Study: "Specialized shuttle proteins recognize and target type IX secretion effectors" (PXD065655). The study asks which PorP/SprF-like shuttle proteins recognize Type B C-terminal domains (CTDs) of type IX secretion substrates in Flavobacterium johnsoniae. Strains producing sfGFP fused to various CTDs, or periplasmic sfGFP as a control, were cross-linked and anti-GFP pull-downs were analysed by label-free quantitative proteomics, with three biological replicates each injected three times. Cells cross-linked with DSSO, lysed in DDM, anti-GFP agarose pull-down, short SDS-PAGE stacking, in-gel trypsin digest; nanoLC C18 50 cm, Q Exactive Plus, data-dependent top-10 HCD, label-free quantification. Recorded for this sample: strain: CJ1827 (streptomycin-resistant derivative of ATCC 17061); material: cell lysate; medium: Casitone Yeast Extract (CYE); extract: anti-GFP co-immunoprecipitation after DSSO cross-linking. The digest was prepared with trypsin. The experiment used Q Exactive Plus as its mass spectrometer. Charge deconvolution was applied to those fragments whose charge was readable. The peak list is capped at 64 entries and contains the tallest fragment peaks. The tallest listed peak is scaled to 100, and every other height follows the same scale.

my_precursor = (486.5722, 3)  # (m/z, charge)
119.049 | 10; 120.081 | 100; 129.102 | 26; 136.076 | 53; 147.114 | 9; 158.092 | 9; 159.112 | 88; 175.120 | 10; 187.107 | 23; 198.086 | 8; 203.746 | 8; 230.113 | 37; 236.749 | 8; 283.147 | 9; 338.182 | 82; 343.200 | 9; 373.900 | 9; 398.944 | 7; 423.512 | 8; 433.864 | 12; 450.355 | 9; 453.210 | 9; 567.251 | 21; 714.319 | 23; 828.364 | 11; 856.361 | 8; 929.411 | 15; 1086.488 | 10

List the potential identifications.
* SVTQITNFNDYR [0.99]

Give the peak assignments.
y1	175.120
y2	338.182
y3	453.210
y4	567.251
y5	714.319
y6	828.364
y7	929.411
b2	187.107
y1-NH3	158.092
a2	159.112
int(TQ)	230.113
int(TQI)	343.200
imm(F)	120.081
imm(Y)	136.076

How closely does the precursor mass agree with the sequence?
m/z calculated: 486.5722. Resulting error: +0.1 ppm.

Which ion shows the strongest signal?
You are looking at imm(F) at m/z 120.081, which corresponds to the immonium ion of phenylalanine.

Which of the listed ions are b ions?
b2.